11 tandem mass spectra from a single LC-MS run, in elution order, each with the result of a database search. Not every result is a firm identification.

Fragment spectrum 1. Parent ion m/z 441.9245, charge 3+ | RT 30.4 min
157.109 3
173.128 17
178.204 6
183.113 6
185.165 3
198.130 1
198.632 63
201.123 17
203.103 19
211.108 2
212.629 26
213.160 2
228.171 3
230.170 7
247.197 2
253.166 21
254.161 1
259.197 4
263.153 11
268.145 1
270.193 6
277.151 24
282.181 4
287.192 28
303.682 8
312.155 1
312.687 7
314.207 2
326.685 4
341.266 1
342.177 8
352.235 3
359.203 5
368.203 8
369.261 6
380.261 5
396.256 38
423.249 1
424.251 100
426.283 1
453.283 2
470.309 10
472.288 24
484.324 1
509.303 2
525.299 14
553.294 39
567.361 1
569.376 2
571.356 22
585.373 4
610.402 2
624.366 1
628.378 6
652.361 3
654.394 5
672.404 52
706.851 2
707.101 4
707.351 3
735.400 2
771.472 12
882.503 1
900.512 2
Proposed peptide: [TMT6plex]-GHEVTVLRPS
Confidence in the match: firm
Precursor error: +0.6 ppm
Peak annotations:
- 173.128: VT-CO internal
- 183.113: VT-H2O internal
- 185.165: VL-CO internal
- 201.123: VT internal
- 203.103: y2
- 212.629: b2++
- 213.160: VL internal
- 230.170: tag ion
- 254.161: RP internal
- 259.197: a1
- 268.145: b3-H2O++
- 270.193: LR internal
- 277.151: b3++
- 287.192: b1
- 314.207: TVL internal
- 326.685: b4++
- 342.177: y3-NH3
- 359.203: y3
- 368.203: b5-H2O++
- 369.261: VLR internal
- 396.256: a2
- 424.251: b2
- 470.309: TVLR internal
- 472.288: y4
- 525.299: a3
- 553.294: b3
- 571.356: y5
- 624.366: a4
- 652.361: b4
- 654.394: y6-H2O
- 672.404: y6
- 735.400: b5-H2O
- 771.472: y7
- 882.503: y8-H2O
- 900.512: y8

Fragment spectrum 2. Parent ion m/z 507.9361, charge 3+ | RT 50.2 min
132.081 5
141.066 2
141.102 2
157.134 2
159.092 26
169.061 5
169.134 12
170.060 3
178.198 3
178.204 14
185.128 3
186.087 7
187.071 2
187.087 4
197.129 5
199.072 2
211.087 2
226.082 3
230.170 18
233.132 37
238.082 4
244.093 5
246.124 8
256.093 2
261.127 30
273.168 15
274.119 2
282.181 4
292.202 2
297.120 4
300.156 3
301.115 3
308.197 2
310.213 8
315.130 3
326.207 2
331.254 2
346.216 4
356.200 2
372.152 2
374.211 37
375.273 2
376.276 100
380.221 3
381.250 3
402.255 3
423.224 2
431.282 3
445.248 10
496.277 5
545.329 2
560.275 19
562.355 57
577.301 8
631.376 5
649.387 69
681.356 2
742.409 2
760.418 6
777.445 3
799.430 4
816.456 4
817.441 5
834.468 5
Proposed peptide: M[Oxidation]LLADQGQSWK[TMT6plex]
Confidence in the match: firm
Precursor error: +0.3 ppm
Peak annotations:
- 157.134: LA-CO internal
- 159.092: imm(W)
- 185.128: LA internal
- 186.087: QG internal
- 187.071: AD internal
- 197.129: b2-CH4SO
- 230.170: tag ion
- 233.132: a2
- 244.093: DQ internal
- 246.124: SW-CO internal
- 261.127: b2
- 273.168: y2-NH3++
- 274.119: SW internal
- 300.156: LAD internal
- 301.115: DQG internal
- 310.213: b3-CH4SO
- 315.130: ADQ internal
- 346.216: a3
- 356.200: b3-H2O
- 372.152: ADQG internal
- 374.211: b3
- 376.276: y1
- 380.221: y4-H2O++
- 381.250: b4-CH4SO
- 445.248: b4
- 496.277: b5-CH4SO
- 545.329: y2-NH3
- 560.275: b5
- 562.355: y2
- 631.376: y3-H2O
- 649.387: y3
- 681.356: b7-CH4SO
- 760.418: y4-NH3
- 777.445: y4
- 816.456: y5-H2O
- 817.441: y5-NH3
- 834.468: y5

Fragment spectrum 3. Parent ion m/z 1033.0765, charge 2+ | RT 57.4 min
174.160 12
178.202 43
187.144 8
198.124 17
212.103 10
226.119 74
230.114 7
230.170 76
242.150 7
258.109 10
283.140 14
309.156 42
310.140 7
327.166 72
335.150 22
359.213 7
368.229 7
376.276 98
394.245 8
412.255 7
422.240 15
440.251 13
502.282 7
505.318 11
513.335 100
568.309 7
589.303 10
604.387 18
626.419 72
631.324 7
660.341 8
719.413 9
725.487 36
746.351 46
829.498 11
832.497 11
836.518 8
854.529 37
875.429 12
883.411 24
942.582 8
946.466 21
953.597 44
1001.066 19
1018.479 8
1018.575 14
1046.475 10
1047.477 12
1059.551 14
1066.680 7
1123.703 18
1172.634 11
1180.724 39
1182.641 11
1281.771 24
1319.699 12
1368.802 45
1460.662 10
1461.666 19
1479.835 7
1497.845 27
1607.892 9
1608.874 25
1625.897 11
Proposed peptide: [TMT6plex]-ETEATNAILM[Oxidation]EQIK[TMT6plex]
Confidence in the match: fair
Peak annotations:
- 230.170: tag ion
- 359.213: b1
- 376.276: y1
- 589.303: b3
- 660.341: b4
- 829.498: y5-CH4SO
- 875.429: b6
- 942.582: y6-CH4SO
- 946.466: b7
- 1001.066: precursor-CH4SO++
- 1059.551: b8
- 1172.634: b9

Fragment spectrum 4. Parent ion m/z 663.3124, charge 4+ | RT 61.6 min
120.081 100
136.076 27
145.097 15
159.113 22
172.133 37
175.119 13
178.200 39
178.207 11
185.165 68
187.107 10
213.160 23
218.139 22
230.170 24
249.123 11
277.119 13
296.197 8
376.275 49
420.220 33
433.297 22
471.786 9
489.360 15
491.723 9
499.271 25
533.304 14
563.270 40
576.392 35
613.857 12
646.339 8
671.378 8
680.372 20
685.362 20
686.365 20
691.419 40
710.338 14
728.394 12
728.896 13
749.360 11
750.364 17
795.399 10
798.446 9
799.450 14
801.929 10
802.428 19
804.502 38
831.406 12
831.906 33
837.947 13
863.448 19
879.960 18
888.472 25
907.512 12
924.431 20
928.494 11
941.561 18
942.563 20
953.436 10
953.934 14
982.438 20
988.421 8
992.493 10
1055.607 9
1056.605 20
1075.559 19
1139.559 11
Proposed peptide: [TMT6plex]-AM[Oxidation]DFYDPARHEEFDFISGTR as its M+1 isotope
Confidence in the match: good
Peak annotations:
- 120.081: imm(F)
- 136.076: imm(Y)
- 175.119: y1
- 230.170: tag ion
- 420.220: y4
- 499.271: b3-CH4SO
- 533.304: y5
- 563.270: b3
- 646.339: b4-CH4SO
- 680.372: y6
- 710.338: b4
- 795.399: y7
- 831.406: y14++
- 831.906: y14++ isotope
- 924.431: b6-CH4SO
- 988.421: b6

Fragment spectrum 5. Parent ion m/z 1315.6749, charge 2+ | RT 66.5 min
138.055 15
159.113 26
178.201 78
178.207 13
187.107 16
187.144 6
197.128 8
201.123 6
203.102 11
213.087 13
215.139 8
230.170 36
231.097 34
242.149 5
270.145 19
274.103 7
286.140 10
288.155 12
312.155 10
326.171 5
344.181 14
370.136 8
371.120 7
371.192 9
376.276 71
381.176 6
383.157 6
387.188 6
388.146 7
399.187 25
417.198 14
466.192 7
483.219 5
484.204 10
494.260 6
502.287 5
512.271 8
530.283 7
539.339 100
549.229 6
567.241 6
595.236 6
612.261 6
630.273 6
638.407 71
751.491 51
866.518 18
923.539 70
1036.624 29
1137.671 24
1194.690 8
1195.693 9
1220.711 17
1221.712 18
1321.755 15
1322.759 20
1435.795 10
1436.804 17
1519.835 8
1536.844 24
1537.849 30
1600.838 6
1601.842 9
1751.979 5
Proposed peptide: SVTELNGDTITNTM[Oxidation]TLGDIVYK[TMT6plex]
Confidence in the match: firm
Precursor error: -0.3 ppm
Peak annotations:
- 159.113: a2
- 187.107: b2
- 187.144: TI-CO internal
- 197.128: TI-H2O internal
- 201.123: VT internal
- 203.102: TE-CO internal
- 213.087: TE-H2O internal
- 215.139: TI internal
- 230.170: tag ion
- 231.097: TE internal
- 270.145: b3-H2O
- 274.103: GDT internal
- 286.140: LGD internal
- 288.155: b3
- 326.171: TEL-H2O internal
- 344.181: TEL internal
- 376.276: y1
- 387.188: GDTI internal
- 388.146: NGDT internal
- 399.187: b4-H2O
- 417.198: b4
- 502.287: a5
- 512.271: b5-H2O
- 530.283: b5
- 539.339: y2
- 638.407: y3
- 751.491: y4
- 866.518: y5
- 923.539: y6
- 1036.624: y7
- 1137.671: y8
- 1220.711: y9-CH4SO
- 1221.712: y9-CH4SO isotope
- 1321.755: y10-CH4SO
- 1322.759: y10-CH4SO isotope
- 1435.795: y11-CH4SO
- 1536.844: y12-CH4SO
- 1537.849: y12-CH4SO isotope
- 1600.838: y12
- 1601.842: y12 isotope

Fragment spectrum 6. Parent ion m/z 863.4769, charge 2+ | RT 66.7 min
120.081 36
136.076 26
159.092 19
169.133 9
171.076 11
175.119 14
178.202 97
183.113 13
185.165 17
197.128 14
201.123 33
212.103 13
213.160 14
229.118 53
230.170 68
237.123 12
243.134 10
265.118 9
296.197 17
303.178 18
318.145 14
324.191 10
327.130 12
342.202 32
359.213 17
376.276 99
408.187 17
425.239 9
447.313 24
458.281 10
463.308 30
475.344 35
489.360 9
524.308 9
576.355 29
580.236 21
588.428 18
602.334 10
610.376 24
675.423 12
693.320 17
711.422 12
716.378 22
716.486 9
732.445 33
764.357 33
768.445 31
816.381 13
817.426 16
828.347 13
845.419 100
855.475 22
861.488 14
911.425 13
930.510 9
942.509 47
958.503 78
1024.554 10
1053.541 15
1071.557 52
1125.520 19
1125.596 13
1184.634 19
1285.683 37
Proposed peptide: EVLVTIESSGTFSK[TMT6plex]
Confidence in the match: firm
Precursor error: -0.4 ppm
Peak annotations:
- 120.081: imm(F)
- 185.165: VL-CO internal
- 201.123: a2
- 213.160: VL internal
- 229.118: b2
- 230.170: tag ion
- 243.134: IE internal
- 324.191: b3-H2O
- 342.202: b3
- 376.276: y1
- 463.308: y2
- 524.308: b5-H2O
- 610.376: y3
- 711.422: y4
- 768.445: y5
- 855.475: y6
- 930.510: a9
- 942.509: y7
- 958.503: b9
- 1053.541: y8-H2O
- 1071.557: y8
- 1184.634: y9
- 1285.683: y10

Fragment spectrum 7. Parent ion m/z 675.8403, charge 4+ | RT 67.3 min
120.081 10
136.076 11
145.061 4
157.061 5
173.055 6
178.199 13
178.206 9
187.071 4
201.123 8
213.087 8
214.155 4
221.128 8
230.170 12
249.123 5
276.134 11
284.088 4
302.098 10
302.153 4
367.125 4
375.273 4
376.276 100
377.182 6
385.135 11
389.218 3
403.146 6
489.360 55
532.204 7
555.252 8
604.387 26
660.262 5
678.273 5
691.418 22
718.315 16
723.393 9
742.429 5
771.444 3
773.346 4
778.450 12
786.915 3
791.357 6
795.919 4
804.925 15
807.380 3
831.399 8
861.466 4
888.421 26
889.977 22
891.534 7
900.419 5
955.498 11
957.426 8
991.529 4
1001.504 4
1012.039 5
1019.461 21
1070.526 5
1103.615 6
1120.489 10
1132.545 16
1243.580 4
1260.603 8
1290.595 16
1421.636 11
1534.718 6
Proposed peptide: DGETFQLMGLYGREPDLSSDIK[TMT6plex]
Confidence in the match: firm
Precursor error: +0.2 ppm
Peak annotations:
- 120.081: imm(F)
- 136.076: imm(Y)
- 145.061: a2
- 173.055: b2
- 187.071: GE internal
- 201.123: LS internal
- 213.087: PD internal
- 221.128: TF-CO internal
- 230.170: tag ion
- 249.123: TF internal
- 276.134: FQ internal
- 284.088: b3-H2O
- 302.098: b3
- 302.153: LMG internal
- 376.276: y1
- 377.182: TFQ internal
- 385.135: b4-H2O
- 389.218: FQL internal
- 403.146: b4
- 489.360: y2
- 532.204: b5-H2O
- 604.387: y3
- 660.262: b6-H2O
- 678.273: b6
- 691.418: y4
- 723.393: y11++
- 773.346: b7-H2O
- 778.450: y5
- 791.357: b7
- 795.919: y12-H2O++
- 804.925: y12++
- 861.466: y13++
- 889.977: y14++
- 891.534: y6
- 955.498: y15++
- 1012.039: y16++
- 1103.615: y8

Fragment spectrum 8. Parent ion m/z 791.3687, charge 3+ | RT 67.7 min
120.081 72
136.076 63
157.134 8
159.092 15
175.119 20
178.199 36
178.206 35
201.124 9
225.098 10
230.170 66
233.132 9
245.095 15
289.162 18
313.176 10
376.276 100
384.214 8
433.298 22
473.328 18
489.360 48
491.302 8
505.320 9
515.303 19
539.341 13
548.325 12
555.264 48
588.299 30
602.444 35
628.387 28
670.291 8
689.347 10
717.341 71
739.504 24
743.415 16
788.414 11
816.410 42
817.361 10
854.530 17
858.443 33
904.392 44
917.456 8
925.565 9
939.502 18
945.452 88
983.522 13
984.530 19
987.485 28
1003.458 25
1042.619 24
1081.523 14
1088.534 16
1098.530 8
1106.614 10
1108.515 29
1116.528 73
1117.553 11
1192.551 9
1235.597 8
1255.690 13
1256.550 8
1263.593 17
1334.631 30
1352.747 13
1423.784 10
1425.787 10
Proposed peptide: [TMT6plex]-WGDEVEYM[Oxidation]LVSFDHENR as its M+1 isotope
Confidence in the match: firm
Peak annotations:
- 120.081: imm(F)
- 136.076: imm(Y)
- 159.092: imm(W)
- 175.119: y1
- 230.170: tag ion
- 289.162: y2
- 555.264: y4
- 588.299: b3
- 670.291: y5
- 689.347: a4
- 717.341: b4
- 788.414: a5
- 816.410: b5
- 817.361: y6
- 904.392: y7
- 917.456: a6
- 945.452: b6
- 1003.458: y8
- 1098.530: y9-H2O
- 1108.515: b7

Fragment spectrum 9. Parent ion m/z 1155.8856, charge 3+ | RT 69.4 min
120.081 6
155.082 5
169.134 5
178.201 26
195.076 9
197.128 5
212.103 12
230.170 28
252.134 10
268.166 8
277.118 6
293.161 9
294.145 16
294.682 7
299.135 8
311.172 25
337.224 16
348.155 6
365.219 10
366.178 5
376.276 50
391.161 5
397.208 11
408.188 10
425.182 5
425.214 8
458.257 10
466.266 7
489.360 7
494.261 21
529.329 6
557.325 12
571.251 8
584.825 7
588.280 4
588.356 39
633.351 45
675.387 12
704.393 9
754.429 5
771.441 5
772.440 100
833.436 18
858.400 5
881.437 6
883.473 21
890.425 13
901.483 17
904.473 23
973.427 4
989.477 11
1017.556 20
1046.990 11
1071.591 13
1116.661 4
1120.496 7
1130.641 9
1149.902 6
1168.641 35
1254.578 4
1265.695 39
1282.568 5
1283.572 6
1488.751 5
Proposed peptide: NPVNYFAEVEQM[Oxidation]AFDPSNMPPGIEPSPDK[TMT6plex]
Confidence in the match: tentative
Lower-ranked matches: NPVNYFAEVEQMAFDPSNM[Oxidation]PPGIEPSPDK[TMT6plex] - speculative
These differ only in where the modification sits.
Peak annotations, assuming the first:
- 120.081: imm(F)
- 155.082: PG internal
- 169.134: PV-CO internal
- 195.076: b2-NH3
- 197.128: PV internal
- 212.103: b2
- 230.170: tag ion
- 252.134: PPG internal
- 268.166: PGI internal
- 293.161: b3-H2O
- 294.145: b3-NH3
- 294.682: y3++
- 299.135: PSN internal
- 311.172: b3
- 348.155: FAE internal
- 365.219: PPGI internal
- 376.276: y1
- 397.208: PGIE internal
- 408.188: b4-NH3
- 425.182: NYF internal
- 425.214: b4
- 494.261: PPGIE internal
- 571.251: b5-NH3
- 584.825: y9++
- 588.280: b5
- 588.356: y3
- 633.351: y10++
- 675.387: y4
- 754.429: y5-H2O
- 772.440: y5
- 883.473: y6-H2O
- 901.483: y6
- 1071.591: y8
- 1168.641: y9
- 1265.695: y10

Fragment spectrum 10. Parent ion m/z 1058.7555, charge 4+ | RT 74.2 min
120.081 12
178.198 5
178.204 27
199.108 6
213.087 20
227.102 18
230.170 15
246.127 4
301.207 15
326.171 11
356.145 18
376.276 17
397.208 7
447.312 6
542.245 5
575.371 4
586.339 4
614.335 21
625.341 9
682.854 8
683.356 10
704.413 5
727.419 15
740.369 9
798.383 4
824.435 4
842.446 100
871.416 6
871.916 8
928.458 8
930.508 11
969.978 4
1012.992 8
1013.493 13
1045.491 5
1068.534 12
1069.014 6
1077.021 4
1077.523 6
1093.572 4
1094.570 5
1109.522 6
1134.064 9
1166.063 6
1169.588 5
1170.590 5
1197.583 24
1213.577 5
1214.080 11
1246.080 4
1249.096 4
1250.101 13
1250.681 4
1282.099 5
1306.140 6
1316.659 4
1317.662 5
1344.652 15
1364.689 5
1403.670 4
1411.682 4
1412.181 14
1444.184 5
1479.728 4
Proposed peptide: [TMT6plex]-APSEIDPEEFPDLAC[Carbamidomethyl]LQSM[Oxidation]IFDDDRYPEEQAK[TMT6plex] as its M+2 isotope
Confidence in the match: good
Lower-ranked matches: [TMT6plex]-APSEIDPEEFPDLAC[Carbamidomethyl]LQ[Deamidated]SM[Oxidation]IFDDDRYPEEQAK[TMT6plex] as its M+1 isotope - speculative
Either deamidation, or the instrument picked a heavier isotope.
Peak annotations, assuming the first:
- 120.081: imm(F)
- 199.108: PE-CO internal
- 213.087: DP internal
- 227.102: PE internal
- 230.170: tag ion
- 301.207: b1
- 326.171: IDP internal
- 356.145: PEE internal
- 376.276: y1
- 397.208: PDLA internal
- 447.312: y2
- 542.245: PSEID internal
- 575.371: y3
- 586.339: a4
- 614.335: b4
- 625.341: y8++
- 682.854: y9++
- 683.356: y9++ isotope
- 704.413: y4
- 727.419: b5
- 740.369: y10++
- 824.435: b6-H2O
- 842.446: b6
- 871.416: y12++
- 871.916: y12++ isotope
- 930.508: y6
- 1068.534: b8
- 1093.572: y7
- 1094.570: y7 isotope
- 1169.588: a9
- 1170.590: a9 isotope
- 1197.583: b9
- 1316.659: a10
- 1317.662: a10 isotope
- 1344.652: b10
- 1364.689: y9
- 1479.728: y10

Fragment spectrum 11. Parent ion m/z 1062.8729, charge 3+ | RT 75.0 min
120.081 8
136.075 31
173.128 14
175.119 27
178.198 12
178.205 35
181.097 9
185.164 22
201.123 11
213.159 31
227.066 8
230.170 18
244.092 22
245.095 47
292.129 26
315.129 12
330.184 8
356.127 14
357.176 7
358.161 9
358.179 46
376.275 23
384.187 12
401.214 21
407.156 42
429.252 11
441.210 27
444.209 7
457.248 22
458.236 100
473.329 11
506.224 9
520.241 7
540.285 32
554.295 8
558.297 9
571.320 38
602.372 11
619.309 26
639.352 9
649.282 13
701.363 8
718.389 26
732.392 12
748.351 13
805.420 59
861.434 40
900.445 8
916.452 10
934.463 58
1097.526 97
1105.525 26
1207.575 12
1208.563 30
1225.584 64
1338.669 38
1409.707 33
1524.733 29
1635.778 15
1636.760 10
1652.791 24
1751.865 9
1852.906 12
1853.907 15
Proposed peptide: [TMT6plex]-YQDIEPM[Oxidation]IVTVQDALQYESFIGPER
Confidence in the match: good
Precursor error: +5.5 ppm
Peak annotations:
- 120.081: imm(F)
- 136.075: imm(Y)
- 173.128: VT-CO internal
- 175.119: y1
- 185.164: IV-CO internal
- 201.123: VT internal
- 213.159: IV internal
- 230.170: tag ion
- 244.092: QD internal
- 245.095: PM[Oxidation] internal
- 292.129: QY internal
- 315.129: QDA internal
- 357.176: QDI internal
- 358.161: DIE internal
- 358.179: PM[Oxidation]I internal
- 384.187: y3-NH3
- 401.214: y3
- 441.210: y4-NH3
- 444.209: TVQD internal
- 457.248: PM[Oxidation]IV internal
- 458.236: y4
- 554.295: y5-NH3
- 558.297: PM[Oxidation]IVT internal
- 571.320: y5
- 701.363: y6-NH3
- 718.389: y6
- 805.420: y7
- 916.452: y8-H2O
- 934.463: y8
- 1097.526: y9
- 1207.575: y10-H2O
- 1208.563: y10-NH3
- 1225.584: y10
- 1338.669: y11
- 1409.707: y12
- 1524.733: y13
- 1635.778: y14-NH3
- 1652.791: y14
- 1751.865: y15
- 1852.906: y16
- 1853.907: y16 isotope

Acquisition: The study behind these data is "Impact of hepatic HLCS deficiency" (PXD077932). The sample is from Mus musculus. Recorded for this sample: run type: fraction series; material: liver; genotype: Hlcs floxed; time: 24 h fasted; tmt mix: eGFP-injected control and iCre-injected Hlcs liver knockout; fraction: 16. The proteins had been digested by trypsin. Which instrument and fragmentation? Orbitrap Fusion Lumos and HCD.